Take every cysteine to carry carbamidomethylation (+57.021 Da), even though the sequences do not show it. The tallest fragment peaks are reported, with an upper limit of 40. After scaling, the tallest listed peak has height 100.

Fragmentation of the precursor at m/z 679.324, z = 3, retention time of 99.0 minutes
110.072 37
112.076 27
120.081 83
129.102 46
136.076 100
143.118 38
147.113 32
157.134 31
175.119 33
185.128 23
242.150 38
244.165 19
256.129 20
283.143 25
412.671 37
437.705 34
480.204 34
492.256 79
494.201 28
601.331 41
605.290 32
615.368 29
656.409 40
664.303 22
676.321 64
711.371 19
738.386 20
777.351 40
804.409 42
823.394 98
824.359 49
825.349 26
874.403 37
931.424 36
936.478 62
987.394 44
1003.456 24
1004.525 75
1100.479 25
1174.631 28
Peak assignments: 147.113 = y(1) +K, 605.290 = y(5), 676.321 = y(6) +A, 823.394 = y(7) +F, 936.478 = y(8) +L, 664.303 = b(6), 412.671 = b(7)++ +C, 987.394 = b(8) +Y, 494.201 = b(8)++, 1100.479 = b(9) +L, 129.102 = y(1)-H2O, 110.072 = imm. H, 120.081 = imm. F, 136.076 = imm. Y
First choice: PNDHTVCYLLFANQSEK
ID confidence: 0.99
Calculated monoisotopic mass: 2034.9469 Da; Share of listed intensity explained: 44%; Taxon: Mus musculus; Observed mass: 2034.950 Da; Order taken from the database: P1-V6, N13-E16

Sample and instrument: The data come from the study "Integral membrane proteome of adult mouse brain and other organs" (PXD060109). Material from Mus musculus was analysed. Sample details: genotype: wild type; material: lung; extract: integral membrane fraction (carbonate-extracted); time: adult. The proteins underwent trypsin digestion.